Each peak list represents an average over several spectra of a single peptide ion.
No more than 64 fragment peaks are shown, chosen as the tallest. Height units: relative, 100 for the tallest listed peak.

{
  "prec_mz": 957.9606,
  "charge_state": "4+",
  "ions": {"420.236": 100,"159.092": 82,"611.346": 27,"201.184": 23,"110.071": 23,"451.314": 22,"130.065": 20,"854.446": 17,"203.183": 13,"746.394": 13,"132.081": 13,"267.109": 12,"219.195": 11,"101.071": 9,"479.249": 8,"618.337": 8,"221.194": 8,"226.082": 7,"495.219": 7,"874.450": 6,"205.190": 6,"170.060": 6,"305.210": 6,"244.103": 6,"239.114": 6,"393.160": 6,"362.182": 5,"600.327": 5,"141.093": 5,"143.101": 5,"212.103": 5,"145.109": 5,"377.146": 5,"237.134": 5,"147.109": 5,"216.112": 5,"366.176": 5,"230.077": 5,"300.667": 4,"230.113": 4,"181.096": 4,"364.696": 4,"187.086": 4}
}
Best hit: (+304.21)-DPTQQTAIDNFMVHELDGTQNEWGWC(+57.02)K(+304.21)
ID confidence: 0.90
Runners-up: -
PTMs: an iTRAQ 8-plex tag on the N-terminus, carbamidomethylation on C26 and an iTRAQ 8-plex tag on K27 | Molecular formula: C153[13C]14H250N44[15N]2O53S2 | Calculated mass: 3827.8133 Da | Explained intensity: 71% | Bond coverage: 7 of 26
Ion assignments:
- 101.07: imm Q
- 110.07: imm H
- 159.09: imm W
- 212.10: internal TQ-H2O
- 216.11: internal WG-CO
- 230.08: internal DN
- 230.11: internal TQ
- 237.13: internal VH
- 239.11: internal HE-CO
- 244.10: internal WG
- 267.11: internal HE
- 305.21: tag ion
- 366.18: internal VHE
- 377.15: internal DNF
- 393.16: internal NFM
- 420.24: b1+
- 451.31: y1+
- 495.22: internal HELD
- 600.33: b3-H2O+
- 611.35: y2+
- 618.34: b3+
- 746.39: b4+
- 854.45: y4+
- 874.45: b5+

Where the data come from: The sample was sourced from Arabidopsis thaliana. Ions fragmented via HCD.